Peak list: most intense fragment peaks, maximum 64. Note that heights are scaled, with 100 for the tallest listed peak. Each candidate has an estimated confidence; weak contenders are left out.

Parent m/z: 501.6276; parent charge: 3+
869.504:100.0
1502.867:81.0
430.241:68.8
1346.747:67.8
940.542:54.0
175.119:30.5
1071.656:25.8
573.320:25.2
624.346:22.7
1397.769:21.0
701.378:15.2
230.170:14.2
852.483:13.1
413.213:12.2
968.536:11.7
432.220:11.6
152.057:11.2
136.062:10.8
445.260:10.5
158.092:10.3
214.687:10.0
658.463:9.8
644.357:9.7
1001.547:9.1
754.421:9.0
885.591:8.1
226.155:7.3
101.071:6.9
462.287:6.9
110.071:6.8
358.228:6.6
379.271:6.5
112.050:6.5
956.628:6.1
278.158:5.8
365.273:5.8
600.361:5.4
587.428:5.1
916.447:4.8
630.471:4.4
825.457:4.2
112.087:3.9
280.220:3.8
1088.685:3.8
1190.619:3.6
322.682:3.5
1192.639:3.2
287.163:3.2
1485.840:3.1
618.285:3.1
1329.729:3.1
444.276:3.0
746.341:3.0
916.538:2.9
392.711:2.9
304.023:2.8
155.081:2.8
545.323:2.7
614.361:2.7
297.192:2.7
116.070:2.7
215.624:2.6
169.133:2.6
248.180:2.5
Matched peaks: 101.07 Q immonium, 112.09 R-NH3 immonium, 158.09 y1-NH3, 175.12 y1, 230.17 cleaved tag, 379.27 b3++, 432.22 y3, 587.43 b1, 600.36 b7++, 618.29 y5, 630.47 a2, 658.46 b2, 746.34 y6, 885.59 b4, 916.45 y8, 956.63 b5, 1071.66 b6, 1502.87 prec
Candidates:
#1 (tmt)-K(tmt)AVQADQER	99%
PTMs: a TMT 6/10/11-plex tag on the N-terminus and a TMT 6/10/11-plex tag on K1; Mass error: -0.6 ppm; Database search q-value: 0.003; Protein match: Leucine-rich repeat-containing protein 59 (LRRC59, Q96AG4); Location: 149-157; Protein's organism: Homo sapiens

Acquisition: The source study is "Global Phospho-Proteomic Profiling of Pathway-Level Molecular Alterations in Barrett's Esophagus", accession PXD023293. Species: Homo sapiens. Pilot study mapping proteome and phosphoproteome changes in Barrett's esophagus lesions versus paired adjacent normal squamous tissue and biopsies from non-Barrett's patients. Two cohorts of ten biopsies each (discovery, deeply fractionated; validation, shallow) were TMT-multiplexed, with phosphopeptide enrichment. The sample: material: esophageal biopsy; multiplexed: Barrett's esophagus, paired adjacent normal and non-Barrett's control biopsies. Enzyme used for proteolysis: trypsin. Acquisition instrument: Q Exactive HF-X. Where isotope peaks gave a fragment's charge, it was converted to its singly charged m/z.